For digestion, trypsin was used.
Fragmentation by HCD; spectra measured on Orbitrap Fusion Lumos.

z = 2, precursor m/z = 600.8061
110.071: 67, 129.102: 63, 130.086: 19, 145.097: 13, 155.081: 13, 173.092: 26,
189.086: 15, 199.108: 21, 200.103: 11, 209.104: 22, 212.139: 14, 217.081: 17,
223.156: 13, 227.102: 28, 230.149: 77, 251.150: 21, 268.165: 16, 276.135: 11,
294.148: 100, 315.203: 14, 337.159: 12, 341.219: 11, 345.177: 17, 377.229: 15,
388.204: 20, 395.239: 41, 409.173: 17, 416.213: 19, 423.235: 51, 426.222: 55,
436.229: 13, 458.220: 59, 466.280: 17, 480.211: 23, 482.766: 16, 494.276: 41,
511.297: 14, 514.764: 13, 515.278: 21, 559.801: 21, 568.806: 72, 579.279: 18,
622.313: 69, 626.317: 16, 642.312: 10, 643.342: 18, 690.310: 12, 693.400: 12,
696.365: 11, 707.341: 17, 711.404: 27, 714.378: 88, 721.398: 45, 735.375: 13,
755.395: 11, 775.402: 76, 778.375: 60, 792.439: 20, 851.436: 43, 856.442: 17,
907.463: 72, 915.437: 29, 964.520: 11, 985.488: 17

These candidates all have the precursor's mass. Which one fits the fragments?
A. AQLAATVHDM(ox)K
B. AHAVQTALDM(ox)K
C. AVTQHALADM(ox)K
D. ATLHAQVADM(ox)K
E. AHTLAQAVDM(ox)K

D

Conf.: very strong, 99%
Peak labels: 110.07 = immonium H | 129.10 = y1-H2O | 130.09 = y1-NH3 | 145.10 = a2 | 155.08 = b2-H2O | 173.09 = b2 | 200.10 = int. AQ | 209.10 = int. HA | 223.16 = int. LH-CO | 230.15 = y2-CH4SO | 251.15 = int. LH | 268.17 = b3-H2O | 276.14 = y2-H2O | 294.15 = y2 | 337.16 = int. HAQ | 345.18 = y3-CH4SO | 388.20 = b8-NH3++ | 395.24 = a4 | 409.17 = y3 | 416.21 = y4-CH4SO | 423.24 = b4 | 426.22 = y8-CH4SO++ | 436.23 = int. HAQV | 458.22 = y8++ | 466.28 = a5 | 480.21 = y4 | 482.77 = y9-CH4SO++ | 494.28 = b5 | 514.76 = y9++ | 515.28 = y5-CH4SO | 568.81 = p-CH4SO++ | 579.28 = y5 | 643.34 = y6-CH4SO | 690.31 = y6-NH3 | 693.40 = a7 | 707.34 = y6 | 714.38 = y7-CH4SO | 721.40 = b7 | 775.40 = b8-NH3 | 778.38 = y7 | 792.44 = b8 | 851.44 = y8-CH4SO | 907.46 = b9 | 915.44 = y8 | 964.52 = y9-CH4SO